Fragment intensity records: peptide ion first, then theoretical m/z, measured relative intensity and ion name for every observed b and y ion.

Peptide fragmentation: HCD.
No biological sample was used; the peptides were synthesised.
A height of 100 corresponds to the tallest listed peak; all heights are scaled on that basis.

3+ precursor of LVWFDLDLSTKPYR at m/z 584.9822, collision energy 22
213.1598 19 b2
399.2391 3 b3
432.7505 2 y7^2+
435.2350 1 y3
546.8060 2 y9^2+
604.3195 10 y10^2+
677.8537 22 y11^2+
751.4097 1 y6
770.8934 100 y12^2+
820.4276 5 y13^2+
979.5208 1 y8

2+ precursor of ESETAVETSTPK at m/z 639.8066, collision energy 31
147.1128 5 y1
217.0819 15 b2
244.1656 55 y2
345.2133 14 y3
346.1245 6 b3
381.2056 2 y7^2+
432.2453 9 y4
447.1722 3 b4
518.2093 5 b5
533.2930 35 y5
617.2777 2 b6
662.3356 93 y6
761.4039 100 y7
832.4411 70 y8
933.4888 54 y9
1062.5314 17 y10
1149.5634 4 y11

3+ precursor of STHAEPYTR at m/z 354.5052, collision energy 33
175.1190 100 y1
268.6450 14 y4^2+
276.1666 79 y2
326.1459 32 b3
397.1830 22 b4
439.2299 75 y3
526.2256 23 b5
536.2827 44 y4
736.3624 9 y6

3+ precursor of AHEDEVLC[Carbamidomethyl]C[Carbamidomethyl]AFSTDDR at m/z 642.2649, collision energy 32
175.1190 28 y1
209.1033 14 b2
290.1459 43 y2
338.1459 8 b3
341.1456 3 b6^2+
370.6641 2 y6^2+
397.6876 15 b7^2+
405.1729 7 y3
453.1729 8 b4
477.7029 3 b8^2+
486.1980 1 y8^2+
506.2205 19 y4
557.7183 1 b9^2+
566.2133 4 y9^2+
582.2155 32 b5
593.2526 71 y5
681.2839 100 b6
740.3210 83 y6
794.3679 45 b7
811.3581 41 y7
954.3986 13 b8
971.3887 34 y8
1114.4292 5 b9
1131.4193 13 y9
1185.4663 6 b10

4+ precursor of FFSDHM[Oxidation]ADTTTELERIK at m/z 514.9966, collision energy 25
208.6526 1 y3^2+
260.1969 1 y2
295.1441 10 b2
317.6346 1 b5^2+
329.7159 3 y5^2+
394.2372 1 y6^2+
416.2980 1 y3
444.7611 2 y7^2+
520.9277 7 y13^3+
545.3406 3 y4
545.8088 3 y9^2+
559.2700 3 y14^3+
588.2807 100 y15^3+
603.3223 1 y10^2+
637.3035 41 y16^3+
638.8408 3 y11^2+
658.4246 3 y5
712.3585 2 y12^2+
787.4672 3 y6
888.5149 1 y7